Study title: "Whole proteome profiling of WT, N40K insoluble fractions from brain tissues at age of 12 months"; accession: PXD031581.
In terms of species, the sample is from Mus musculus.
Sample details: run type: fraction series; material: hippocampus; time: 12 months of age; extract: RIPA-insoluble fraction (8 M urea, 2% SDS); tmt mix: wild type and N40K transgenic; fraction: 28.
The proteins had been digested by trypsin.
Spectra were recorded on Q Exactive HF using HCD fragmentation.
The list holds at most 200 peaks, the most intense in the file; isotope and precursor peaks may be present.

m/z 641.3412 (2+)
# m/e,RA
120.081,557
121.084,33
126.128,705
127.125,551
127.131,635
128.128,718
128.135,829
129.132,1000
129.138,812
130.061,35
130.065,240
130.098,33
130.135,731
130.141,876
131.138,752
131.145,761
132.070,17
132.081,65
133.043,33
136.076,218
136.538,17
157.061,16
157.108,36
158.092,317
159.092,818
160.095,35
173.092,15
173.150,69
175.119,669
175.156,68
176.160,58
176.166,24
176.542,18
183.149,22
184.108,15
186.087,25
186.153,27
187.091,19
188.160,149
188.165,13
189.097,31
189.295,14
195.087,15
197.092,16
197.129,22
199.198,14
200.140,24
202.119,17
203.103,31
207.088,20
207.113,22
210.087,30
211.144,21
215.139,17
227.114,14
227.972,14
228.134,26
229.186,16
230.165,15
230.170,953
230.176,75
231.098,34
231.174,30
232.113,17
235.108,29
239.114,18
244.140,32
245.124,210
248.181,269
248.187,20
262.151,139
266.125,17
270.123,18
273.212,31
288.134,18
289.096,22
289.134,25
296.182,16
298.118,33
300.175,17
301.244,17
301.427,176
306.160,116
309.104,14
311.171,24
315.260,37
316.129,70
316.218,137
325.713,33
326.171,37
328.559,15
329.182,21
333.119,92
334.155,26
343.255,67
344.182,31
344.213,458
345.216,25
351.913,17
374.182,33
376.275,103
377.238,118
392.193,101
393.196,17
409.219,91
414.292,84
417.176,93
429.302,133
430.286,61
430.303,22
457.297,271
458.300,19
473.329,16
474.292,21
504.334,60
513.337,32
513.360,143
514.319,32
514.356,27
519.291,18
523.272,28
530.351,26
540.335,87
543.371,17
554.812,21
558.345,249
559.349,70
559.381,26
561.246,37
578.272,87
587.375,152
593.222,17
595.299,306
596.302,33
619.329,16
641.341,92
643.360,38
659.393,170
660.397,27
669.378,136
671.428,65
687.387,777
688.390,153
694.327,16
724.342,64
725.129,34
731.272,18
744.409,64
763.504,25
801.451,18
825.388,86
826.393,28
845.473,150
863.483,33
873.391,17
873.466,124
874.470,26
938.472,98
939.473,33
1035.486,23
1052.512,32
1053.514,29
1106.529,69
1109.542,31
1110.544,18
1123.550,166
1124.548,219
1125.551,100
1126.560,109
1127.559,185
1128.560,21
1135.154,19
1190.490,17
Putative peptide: [+229.1629]-NLTEWFSR
Confidence in the match: very high, 99%
Monoisotopic mass: 1280.6716 Da
Error: -2.9 ppm
Share of listed intensity explained: 77%
Cleavages seen: 7 of 7
Protein match: NLR family member X1 (Nlrx1, Q3TL44)
Position in protein: 85-92
Neutral mass: 1280.668 Da
Ions assigned:
129.132  reporter ion
230.170  intact tag
130.141  reporter ion
128.135  reporter ion
159.092  imm W
129.138  reporter ion
687.387  b4
131.145  reporter ion
131.138  reporter ion
130.135  reporter ion
128.128  reporter ion
126.128  reporter ion
175.119  y1
127.131  reporter ion
120.081  imm F
127.125  reporter ion
344.213  b1
158.092  y1-NH3
595.299  y4
457.297  b2
558.345  b3
245.124  y2-NH3
659.393  a4
688.390  b4 iso1
845.473  a5
262.151  y2
316.218  a1
669.378  b4-H2O
429.302  a2
873.466  b5
306.160  int WF-CO
392.193  y3-NH3
938.472  y7
417.176  int TEW
641.341  prec 2+
409.219  y3
578.272  y4-NH3
540.335  b3-H2O
825.388  y6
316.129  int EW
559.349  b3 iso1
724.342  y5
326.171  int LTE-H2O
157.108  y1-H2O
160.095  imm W iso1
231.098  int TE
121.084  imm F iso1
596.302  y4 iso1
939.473  y7 iso1
298.118  int EW-H2O
244.140  y2-H2O
203.103  int TE-CO
344.182  int LTE
231.174  intact tag iso1
235.108  int FS
826.393  y6 iso1
660.397  a4 iso1
874.470  b5 iso1
334.155  int WF
530.351  a3
345.216  b1 iso1
430.303  a2 iso1
207.113  int FS-CO
197.129  int LT-H2O
458.300  b2 iso1
288.134  int EW-CO
215.139  int LT
393.196  y3-NH3 iso1